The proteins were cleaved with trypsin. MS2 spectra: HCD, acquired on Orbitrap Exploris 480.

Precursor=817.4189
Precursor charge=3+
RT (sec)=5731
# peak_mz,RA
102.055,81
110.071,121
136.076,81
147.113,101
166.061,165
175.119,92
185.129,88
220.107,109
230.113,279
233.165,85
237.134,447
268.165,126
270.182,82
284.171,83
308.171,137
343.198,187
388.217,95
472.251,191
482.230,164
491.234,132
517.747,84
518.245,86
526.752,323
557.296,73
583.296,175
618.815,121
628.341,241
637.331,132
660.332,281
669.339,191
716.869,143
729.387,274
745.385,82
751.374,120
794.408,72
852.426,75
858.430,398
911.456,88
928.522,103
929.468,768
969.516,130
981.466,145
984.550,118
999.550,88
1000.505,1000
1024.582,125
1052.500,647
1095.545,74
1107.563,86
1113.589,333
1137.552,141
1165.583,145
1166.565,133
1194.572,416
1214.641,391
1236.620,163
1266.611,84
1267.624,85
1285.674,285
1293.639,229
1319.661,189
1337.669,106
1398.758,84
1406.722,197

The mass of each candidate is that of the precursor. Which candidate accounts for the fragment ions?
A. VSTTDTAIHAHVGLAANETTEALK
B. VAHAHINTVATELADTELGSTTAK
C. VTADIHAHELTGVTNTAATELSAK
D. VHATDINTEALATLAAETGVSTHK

D
How many b and y ions match? 1 for A, 4 for B, 2 for C and 29 for D.

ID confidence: very high
Peak labels: y1+ (147.113) | y2+ (284.171) | y4+ (472.251) | y6+ (628.341) | y7+ (729.387) | y8+ (858.430) | y9+ (929.468) | y10+ (1000.505) | y11+ (1113.589) | y11++ (557.296) | y12+ (1214.641) | y13+ (1285.674) | y14+ (1398.758) | y22++ (1107.563) | b2+ (237.134) | b3+ (308.171) | b6+ (637.331) | b7+ (751.374) | b8+ (852.426) | b9+ (981.466) | b9++ (491.234) | b10+ (1052.500) | b10++ (526.752) | b11+ (1165.583) | b11++ (583.296) | b12+ (1236.620) | b12++ (618.815) | b13+ (1337.669) | b13++ (669.339) | y9-H2O+ (911.456) | b9-H2O++ (482.230) | b10-H2O++ (517.747) | b10-NH3++ (518.245) | b13-H2O+ (1319.661) | b13-H2O++ (660.332) | b14-H2O++ (716.869) | AL internal (185.129) | immonium E (102.055) | immonium H (110.071)
Probable co-eluting peptide: TQLVGDDLFVTNSAR (2+, m/z 818.42): y1+ (175.119) | b2+ (230.113) | b3+ (343.198) | y10+ (1137.552) | y11+ (1194.572) | y12+ (1293.639) | y13+ (1406.722)